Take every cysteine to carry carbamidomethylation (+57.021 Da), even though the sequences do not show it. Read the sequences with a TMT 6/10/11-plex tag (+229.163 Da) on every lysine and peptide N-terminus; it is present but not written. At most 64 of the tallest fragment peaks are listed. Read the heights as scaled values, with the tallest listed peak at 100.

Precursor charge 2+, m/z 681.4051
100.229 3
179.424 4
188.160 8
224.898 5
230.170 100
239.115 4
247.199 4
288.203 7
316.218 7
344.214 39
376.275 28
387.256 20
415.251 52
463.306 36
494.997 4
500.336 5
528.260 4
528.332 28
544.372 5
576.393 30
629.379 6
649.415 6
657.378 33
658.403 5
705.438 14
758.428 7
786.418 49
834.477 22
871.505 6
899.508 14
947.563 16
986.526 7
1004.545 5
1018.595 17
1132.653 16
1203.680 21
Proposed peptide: NALEELSK - high
Calculated monoisotopic mass: 1360.7968 Da; Cleavages seen: 7 of 7; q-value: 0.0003; Source protein: 1-phosphatidylinositol 3-phosphate 5-kinase (PIKFYVE, Q9Y2I7); Residues: 1682-1689; Taxon: Homo sapiens; Precursor neutral mass: 1360.796 Da; Stretches of unproven order: none
Interpreted peaks: {"whole tag": 230.170, "b2": 415.251, "b5": 786.418, "b1": 344.214, "y2": 463.306, "b4": 657.378, "y3": 576.393, "b3": 528.332, "y1": 376.275, "y5": 834.477, "a2": 387.256, "y7": 1018.595, "y6": 947.563, "b6": 899.508, "y4": 705.438, "a1": 316.218, "b7": 986.526, "a5": 758.428, "a4": 629.379, "a6": 871.505, "a3": 500.336}

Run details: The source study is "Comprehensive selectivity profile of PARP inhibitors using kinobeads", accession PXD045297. Organism: Homo sapiens. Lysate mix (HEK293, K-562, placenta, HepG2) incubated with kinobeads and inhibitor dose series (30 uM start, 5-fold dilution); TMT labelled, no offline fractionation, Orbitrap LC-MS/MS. Recorded for this sample: material: lysate mix of HEK293, K-562, HepG2 cells and placenta; method: kinobeads pull-down, TMT labelled. Digestion: trypsin.